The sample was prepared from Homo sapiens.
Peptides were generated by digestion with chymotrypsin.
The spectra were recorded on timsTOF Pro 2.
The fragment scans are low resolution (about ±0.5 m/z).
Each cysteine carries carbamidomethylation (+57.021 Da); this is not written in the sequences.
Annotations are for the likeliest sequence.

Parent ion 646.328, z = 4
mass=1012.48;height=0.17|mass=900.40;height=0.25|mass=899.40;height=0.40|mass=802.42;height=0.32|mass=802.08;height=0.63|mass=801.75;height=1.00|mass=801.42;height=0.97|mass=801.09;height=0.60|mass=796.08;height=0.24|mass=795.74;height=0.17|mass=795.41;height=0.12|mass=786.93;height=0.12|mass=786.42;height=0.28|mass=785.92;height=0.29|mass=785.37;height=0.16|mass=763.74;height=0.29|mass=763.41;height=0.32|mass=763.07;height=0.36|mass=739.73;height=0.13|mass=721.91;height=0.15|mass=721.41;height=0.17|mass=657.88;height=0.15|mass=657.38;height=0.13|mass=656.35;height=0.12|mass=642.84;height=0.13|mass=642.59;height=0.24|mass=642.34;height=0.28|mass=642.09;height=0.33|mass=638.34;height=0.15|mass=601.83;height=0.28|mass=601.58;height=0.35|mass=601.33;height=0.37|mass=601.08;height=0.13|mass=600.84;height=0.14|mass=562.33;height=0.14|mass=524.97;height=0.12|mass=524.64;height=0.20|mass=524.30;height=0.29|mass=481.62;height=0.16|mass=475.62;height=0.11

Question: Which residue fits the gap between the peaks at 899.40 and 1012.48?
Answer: The residue mass of leucine or isoleucine (L/I) is 113.08, which matches the gap of 113.08.

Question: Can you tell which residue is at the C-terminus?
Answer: Tyrosine, i.e. Y.

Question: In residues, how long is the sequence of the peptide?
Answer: It has 21 residues.

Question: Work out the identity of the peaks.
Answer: 801.42 = b20^3, 899.40 = y7, 601.33 = b5, 763.07 = b19^3, 642.09 = prec-18^4, 785.92 = b13^2, 900.40 = y7 iso1, 721.41 = b12^2, 1012.48 = y8, 785.37 = y6, 600.84 = b10^2, 657.38 = b11^2

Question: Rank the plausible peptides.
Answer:
#1 KNTRTNEKVELQELNDRFANY (confident)

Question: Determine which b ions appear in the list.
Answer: b5, b10, b11, b12, b13, b19 and b20.